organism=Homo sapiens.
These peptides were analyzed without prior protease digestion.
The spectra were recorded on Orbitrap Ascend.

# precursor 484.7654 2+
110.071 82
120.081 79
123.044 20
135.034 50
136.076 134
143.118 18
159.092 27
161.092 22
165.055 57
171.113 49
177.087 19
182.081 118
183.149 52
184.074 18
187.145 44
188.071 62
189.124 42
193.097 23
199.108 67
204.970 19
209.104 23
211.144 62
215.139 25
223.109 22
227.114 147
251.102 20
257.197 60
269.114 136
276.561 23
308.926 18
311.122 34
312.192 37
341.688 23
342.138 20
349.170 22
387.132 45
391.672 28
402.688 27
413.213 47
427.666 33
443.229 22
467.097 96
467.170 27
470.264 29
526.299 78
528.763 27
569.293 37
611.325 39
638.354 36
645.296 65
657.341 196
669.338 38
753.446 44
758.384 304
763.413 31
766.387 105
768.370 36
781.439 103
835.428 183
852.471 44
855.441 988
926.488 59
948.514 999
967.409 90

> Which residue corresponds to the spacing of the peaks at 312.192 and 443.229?
The observed gap, 131.037, agrees with the residue mass of methionine (M), 131.040.

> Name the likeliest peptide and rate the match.
- IPTMLSVHA 99%

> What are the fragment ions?
110.071 -> imm H, 183.149 -> a2, 209.104 -> y2-H2O, 211.144 -> b2, 227.114 -> y2, 312.192 -> b3, 413.213 -> y4, 443.229 -> b4, 526.299 -> y5, 657.341 -> y6, 758.384 -> y7, 855.441 -> y8